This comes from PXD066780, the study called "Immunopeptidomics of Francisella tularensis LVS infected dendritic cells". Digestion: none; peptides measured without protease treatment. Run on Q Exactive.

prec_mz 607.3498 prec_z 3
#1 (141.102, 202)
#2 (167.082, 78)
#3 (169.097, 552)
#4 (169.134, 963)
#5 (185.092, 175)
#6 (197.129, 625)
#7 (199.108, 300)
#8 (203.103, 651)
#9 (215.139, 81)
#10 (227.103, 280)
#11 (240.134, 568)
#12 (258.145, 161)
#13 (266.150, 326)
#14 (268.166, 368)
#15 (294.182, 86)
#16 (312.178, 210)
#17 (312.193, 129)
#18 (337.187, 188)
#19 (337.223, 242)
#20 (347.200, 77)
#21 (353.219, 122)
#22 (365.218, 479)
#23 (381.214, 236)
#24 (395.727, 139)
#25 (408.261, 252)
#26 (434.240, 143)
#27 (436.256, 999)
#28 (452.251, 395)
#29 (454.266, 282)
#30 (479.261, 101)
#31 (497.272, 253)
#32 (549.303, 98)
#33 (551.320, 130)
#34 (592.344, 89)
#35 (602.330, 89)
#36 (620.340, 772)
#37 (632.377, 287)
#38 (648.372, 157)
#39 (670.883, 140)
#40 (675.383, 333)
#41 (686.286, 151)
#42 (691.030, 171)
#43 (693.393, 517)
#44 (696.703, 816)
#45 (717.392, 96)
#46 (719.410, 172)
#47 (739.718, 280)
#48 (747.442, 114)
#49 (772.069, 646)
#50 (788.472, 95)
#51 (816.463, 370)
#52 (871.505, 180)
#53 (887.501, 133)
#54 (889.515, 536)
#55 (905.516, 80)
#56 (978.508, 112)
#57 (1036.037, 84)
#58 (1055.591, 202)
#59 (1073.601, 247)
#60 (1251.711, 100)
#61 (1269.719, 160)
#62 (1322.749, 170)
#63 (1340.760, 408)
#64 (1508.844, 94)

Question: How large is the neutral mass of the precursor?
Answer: 1819.028 Da [(m/z − 1.00728) × 3].

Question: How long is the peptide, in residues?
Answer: 19 amino acid residues.

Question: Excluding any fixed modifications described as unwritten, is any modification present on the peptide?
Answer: Modifications to report: none.

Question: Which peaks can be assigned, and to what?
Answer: y2 215.139, y3 312.193, y8 747.442, b2 258.145, b4 454.266, b5 551.320, b7 693.393, b7^2 347.200, b8^2 395.727, b9 889.515, b11 1073.601, b13 1269.719, b14 1340.760, b14^2 670.883, b15^2 719.410, b16 1508.844, y2-H2O 197.129, y3-H2O 294.182, y4-H2O 365.218, y9-H2O 816.463, b2-H2O 240.134, b3-H2O 337.187, b3-H2O^2 169.097, b4-H2O 436.256, b7-H2O 675.383, b9-H2O 871.505, b11-H2O 1055.591, b13-H2O 1251.711, b14-H2O 1322.749, internal PAP 266.150, internal VPA 268.166, internal PVPS 381.214, internal PSPVA 452.251, internal PSPVAP 549.303

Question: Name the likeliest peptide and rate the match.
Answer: EKPVPAAPVPSPVAPAPVP
Posterior probability: 99%

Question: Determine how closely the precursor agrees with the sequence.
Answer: Using the theoretical m/z of 607.3487, one obtains an error of +1.8 ppm.